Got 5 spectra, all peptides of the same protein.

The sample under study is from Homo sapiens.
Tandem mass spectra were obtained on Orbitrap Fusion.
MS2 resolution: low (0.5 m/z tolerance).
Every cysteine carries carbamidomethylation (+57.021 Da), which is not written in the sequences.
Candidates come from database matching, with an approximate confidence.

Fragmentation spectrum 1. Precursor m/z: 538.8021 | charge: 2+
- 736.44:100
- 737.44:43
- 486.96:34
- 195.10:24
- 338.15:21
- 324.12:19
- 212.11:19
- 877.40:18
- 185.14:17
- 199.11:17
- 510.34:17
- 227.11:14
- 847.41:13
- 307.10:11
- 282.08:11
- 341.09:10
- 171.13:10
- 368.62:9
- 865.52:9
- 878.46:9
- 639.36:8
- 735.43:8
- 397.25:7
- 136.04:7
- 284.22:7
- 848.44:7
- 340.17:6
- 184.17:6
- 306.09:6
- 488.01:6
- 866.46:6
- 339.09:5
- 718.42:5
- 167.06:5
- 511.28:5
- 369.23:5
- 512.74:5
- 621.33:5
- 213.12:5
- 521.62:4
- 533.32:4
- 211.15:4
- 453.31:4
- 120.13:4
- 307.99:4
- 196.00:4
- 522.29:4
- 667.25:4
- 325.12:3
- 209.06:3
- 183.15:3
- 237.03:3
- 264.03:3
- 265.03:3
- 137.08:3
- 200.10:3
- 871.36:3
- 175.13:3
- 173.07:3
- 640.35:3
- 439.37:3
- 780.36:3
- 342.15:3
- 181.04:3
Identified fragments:
ion	m/z
y1	185.14
y2	284.22
y3	397.25
y4	510.34
y5	639.36
y6	736.44
y6++	368.62
y7	865.52
b2	212.11
b3	341.09
y1-H2O	167.06
y5-H2O	621.33
y6-H2O	718.42
y7-H2O	847.41
b2-NH3	195.10
b3-NH3	324.12
a2	184.17
y4 M+1	511.28
y5 M+1	640.35
y6 M+1	737.44
y7 M+1	866.46
Candidates, best first:
1. NPEPELLVR(+10) | 99%

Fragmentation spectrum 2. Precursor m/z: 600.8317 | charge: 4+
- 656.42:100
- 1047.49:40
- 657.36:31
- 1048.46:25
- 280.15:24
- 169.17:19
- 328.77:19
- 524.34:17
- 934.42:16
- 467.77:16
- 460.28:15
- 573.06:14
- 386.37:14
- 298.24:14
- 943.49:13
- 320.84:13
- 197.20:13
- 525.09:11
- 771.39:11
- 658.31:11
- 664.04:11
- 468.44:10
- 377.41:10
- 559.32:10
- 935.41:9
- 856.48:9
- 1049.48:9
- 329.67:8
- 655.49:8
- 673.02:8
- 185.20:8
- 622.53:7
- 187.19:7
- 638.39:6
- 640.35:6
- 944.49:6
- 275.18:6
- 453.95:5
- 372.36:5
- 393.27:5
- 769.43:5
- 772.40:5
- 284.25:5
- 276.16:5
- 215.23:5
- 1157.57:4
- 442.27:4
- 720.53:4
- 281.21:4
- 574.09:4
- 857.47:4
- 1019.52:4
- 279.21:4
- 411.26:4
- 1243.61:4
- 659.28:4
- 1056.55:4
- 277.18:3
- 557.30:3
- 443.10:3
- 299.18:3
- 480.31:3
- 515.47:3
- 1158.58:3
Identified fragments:
ion	m/z
y1	185.20
y3	460.28
y4	559.32
y4++	280.15
y5	656.42
y5++	328.77
y6	769.43
y7	856.48
y8	943.49
y9	1056.55
y10	1157.57
b2	275.18
b4++	215.23
b5	557.30
b5++	279.21
b7	771.39
b7++	386.37
b8	934.42
b8++	467.77
b9	1047.49
b9++	524.34
b10++	573.06
b11	1243.61
b11++	622.53
b12++	673.02
y3-H2O	442.27
y5-H2O	638.39
b4-H2O	411.26
b6-H2O	640.35
b6-H2O++	320.84
b12-H2O++	664.04
b13-H2O++	720.53
a9	1019.52
y5 M+1	657.36
b7 M+1	772.40
y7 M+1	857.47
b8 M+1	935.41
y8 M+1	944.49
b9 M+1	1048.46
y10 M+1	1158.58
Candidates, best first:
1. HHGPQTLYLPVTLSSIPVFQR(+10) | 99%

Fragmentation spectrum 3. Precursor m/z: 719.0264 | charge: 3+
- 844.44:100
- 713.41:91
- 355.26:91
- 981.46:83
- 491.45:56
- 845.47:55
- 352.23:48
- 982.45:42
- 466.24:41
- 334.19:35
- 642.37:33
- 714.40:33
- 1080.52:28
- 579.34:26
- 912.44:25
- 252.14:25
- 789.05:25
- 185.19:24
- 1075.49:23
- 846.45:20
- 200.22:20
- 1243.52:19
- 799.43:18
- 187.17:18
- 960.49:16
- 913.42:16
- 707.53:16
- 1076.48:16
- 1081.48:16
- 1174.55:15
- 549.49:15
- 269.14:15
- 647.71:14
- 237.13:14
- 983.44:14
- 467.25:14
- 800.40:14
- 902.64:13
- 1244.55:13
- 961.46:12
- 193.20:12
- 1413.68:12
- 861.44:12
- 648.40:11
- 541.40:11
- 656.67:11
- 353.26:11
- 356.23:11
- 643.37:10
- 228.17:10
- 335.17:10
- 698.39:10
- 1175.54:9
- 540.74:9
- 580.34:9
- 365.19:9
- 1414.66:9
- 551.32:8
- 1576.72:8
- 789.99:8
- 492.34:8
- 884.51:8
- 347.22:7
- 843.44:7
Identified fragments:
ion	m/z
y1	185.19
y3	355.26
y5	541.40
y6	642.37
y7	713.41
y8	844.44
y9	981.46
y9++	491.45
y10	1080.52
y10++	540.74
y11	1243.52
y13	1413.68
y13++	707.53
y14	1576.72
y14++	789.05
y16++	902.64
b3	352.23
b4	466.24
b5	579.34
b7	799.43
b8	912.44
b9	1075.49
b10	1174.55
b11++	656.67
b15++	843.44
y13-H2O++	698.39
b3-H2O	334.19
a2	187.17
a5	551.32
a8	884.51
b3 M+1	353.26
y3 M+1	356.23
b4 M+1	467.25
b5 M+1	580.34
y6 M+1	643.37
y7 M+1	714.40
b8 M+1	913.42
y9 M+1	982.45
b9 M+1	1076.48
y10 M+1	1081.48
b10 M+1	1175.54
y11 M+1	1244.55
y13 M+1	1414.66
Candidates, best first:
1. DVHNIYGLYVHMATADGLR(+10) | 99%

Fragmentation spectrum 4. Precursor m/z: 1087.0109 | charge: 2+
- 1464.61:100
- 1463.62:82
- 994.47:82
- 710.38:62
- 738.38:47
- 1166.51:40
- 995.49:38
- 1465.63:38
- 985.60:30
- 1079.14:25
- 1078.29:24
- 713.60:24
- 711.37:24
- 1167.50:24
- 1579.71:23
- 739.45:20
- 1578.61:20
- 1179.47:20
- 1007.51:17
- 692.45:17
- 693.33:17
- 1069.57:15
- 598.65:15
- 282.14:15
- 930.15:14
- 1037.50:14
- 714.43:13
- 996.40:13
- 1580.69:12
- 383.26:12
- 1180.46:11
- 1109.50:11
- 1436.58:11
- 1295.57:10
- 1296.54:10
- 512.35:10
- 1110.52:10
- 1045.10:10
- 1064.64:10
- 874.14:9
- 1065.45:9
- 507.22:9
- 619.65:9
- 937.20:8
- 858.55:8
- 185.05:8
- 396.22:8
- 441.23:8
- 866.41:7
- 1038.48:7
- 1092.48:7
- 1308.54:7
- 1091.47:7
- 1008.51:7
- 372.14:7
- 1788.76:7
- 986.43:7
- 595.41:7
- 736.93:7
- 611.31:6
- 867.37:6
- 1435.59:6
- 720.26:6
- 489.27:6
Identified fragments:
ion	m/z
y1	185.05
y2	282.14
y3	383.26
y4	512.35
y6	738.38
y7	866.41
y9	994.47
y10	1109.50
y11	1166.51
y12	1295.57
y14	1463.62
y15	1578.61
y18++	930.15
y20++	1037.50
b4	372.14
b6	595.41
b7	710.38
b10	1007.51
b11	1064.64
b12	1179.47
b15	1435.59
y6-H2O	720.26
y10-H2O	1091.47
y10-NH3	1092.48
b5-H2O	441.23
b7-H2O	692.45
parent-H2O++	1078.29
b7 M+1	711.37
y6 M+1	739.45
y9 M+1	995.49
b10 M+1	1008.51
y10 M+1	1110.52
y11 M+1	1167.50
b12 M+1	1180.46
y12 M+1	1296.54
y15 M+1	1579.71
Candidates, best first:
1. VSQGSK(+8)DPAEGDGAQPEETPR(+10) | 99%

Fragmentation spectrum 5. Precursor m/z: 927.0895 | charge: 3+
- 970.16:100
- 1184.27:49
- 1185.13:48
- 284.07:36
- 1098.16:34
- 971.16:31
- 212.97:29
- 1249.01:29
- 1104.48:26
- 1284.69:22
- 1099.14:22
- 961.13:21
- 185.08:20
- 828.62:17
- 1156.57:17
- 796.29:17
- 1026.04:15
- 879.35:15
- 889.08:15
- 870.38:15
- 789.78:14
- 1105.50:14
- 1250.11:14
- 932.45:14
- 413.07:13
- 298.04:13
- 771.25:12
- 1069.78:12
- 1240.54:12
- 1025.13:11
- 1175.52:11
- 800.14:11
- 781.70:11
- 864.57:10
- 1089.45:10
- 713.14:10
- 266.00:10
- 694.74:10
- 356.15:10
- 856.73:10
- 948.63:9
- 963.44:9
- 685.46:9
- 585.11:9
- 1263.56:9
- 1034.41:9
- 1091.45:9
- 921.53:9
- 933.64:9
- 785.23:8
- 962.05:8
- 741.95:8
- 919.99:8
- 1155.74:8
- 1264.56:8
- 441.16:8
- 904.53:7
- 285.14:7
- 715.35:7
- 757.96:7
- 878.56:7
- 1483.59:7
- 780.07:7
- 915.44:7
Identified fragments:
ion	m/z
y4	441.16
y7	796.29
y8	932.45
y10	1104.48
y13++	741.95
y16++	921.53
y17++	970.16
y18++	1034.41
y19++	1069.78
y20++	1098.16
y21++	1155.74
y22++	1184.27
y22+++	789.78
y23++	1249.01
b2	212.97
b3	284.07
b4	413.07
b6	585.11
b8	713.14
b24++	1284.69
y18-H2O++	1025.13
b3-H2O	266.00
a2	185.08
y8 M+1	933.64
Candidates, best first:
1. DPAEGDGAQPEETPR(+10)DGDK(+8)PEETQGK(+8) | 99%

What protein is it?
Neutral alpha-glucosidase AB (GANAB, Q14697).

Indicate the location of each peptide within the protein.
VSQGSKDPAEGDGAQPEETPR (186-206), DPAEGDGAQPEETPRDGDKPEETQGK (192-217), DVHNIYGLYVHMATADGLR (570-588), NPEPELLVR (654-662), HHGPQTLYLPVTLSSIPVFQR (785-805).

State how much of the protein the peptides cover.
They account for 81 of the protein's 944 residues (9%).